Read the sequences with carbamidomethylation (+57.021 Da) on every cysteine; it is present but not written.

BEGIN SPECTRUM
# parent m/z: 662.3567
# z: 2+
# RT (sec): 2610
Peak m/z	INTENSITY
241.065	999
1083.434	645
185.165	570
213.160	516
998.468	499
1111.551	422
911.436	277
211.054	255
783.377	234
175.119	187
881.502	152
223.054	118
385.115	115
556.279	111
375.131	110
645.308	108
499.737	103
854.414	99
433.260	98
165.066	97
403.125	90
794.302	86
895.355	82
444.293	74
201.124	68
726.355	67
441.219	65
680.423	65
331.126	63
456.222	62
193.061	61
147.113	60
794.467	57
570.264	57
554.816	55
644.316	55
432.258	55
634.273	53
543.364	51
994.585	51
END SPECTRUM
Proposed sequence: IVLSGAGGVEHER (prob. 0.99)
Monoisotopic mass: 1322.6943 Da
Matched intensity: 48%
Protein: Mitochondrial-processing peptidase subunit beta (A0A8R2GE06)
Precursor neutral mass: 1322.699 Da
Annotation:
175.119: y1
185.165: a2
201.124: internal LS
213.160: b2
441.219: y3
456.222: y9(2+)
499.737: y10(2+)
556.279: y11(2+)
570.264: y4
726.355: y6
783.377: y7
854.414: y8
911.436: y9
998.468: y10
1111.551: y11

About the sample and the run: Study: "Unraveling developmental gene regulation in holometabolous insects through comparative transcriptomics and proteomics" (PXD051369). The sample was taken from Bombyx mori. Recorded for this sample: material: whole animal; time: pupa, day 3 post-pupation; stage: pupa. The proteins were cleaved with trypsin. The mass spectrometer used was Orbitrap Exploris 480, with HCD as the fragmentation method.